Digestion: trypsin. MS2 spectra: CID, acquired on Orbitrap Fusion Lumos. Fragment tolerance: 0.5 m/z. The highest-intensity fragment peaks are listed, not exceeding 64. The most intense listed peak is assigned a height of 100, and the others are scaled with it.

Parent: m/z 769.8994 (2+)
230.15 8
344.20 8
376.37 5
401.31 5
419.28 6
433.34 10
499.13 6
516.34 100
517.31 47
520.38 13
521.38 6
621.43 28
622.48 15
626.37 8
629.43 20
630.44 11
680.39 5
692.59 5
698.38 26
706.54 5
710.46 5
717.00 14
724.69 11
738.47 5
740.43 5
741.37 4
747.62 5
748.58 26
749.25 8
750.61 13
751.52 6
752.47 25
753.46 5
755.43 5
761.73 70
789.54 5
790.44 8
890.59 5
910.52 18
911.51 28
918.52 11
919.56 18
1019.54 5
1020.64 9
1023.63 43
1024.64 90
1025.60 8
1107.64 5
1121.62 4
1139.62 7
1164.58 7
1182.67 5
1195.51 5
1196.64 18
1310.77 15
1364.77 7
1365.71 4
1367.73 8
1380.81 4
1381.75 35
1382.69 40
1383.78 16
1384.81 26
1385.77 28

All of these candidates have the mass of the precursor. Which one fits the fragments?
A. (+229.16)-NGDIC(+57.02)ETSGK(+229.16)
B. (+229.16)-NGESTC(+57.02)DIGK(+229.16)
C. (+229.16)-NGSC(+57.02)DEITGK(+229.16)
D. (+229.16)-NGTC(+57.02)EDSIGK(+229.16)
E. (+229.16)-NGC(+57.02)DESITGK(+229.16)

A, i.e. (+229.16)-NGDIC(+57.02)ETSGK(+229.16). b and y ions matched to peaks: 15 for A, 5 for B, 5 for C, 6 for D and 5 for E.

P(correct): 99%
Interpreted peaks: b3 = 516.34; y7 = 1023.63; y4 = 621.43; b4 = 629.43; y6 = 910.52; y4 isotope = 622.48; y5 = 750.61; y3 = 520.38; b6 = 918.52; b4 isotope = 630.44; y2 = 433.34; b1 = 344.20; y5 isotope = 751.52; y3 isotope = 521.38; b5 = 789.54; y1 = 376.37; y9 = 1195.51; b2 = 401.31; b7 = 1019.54; y8-NH3 = 1121.62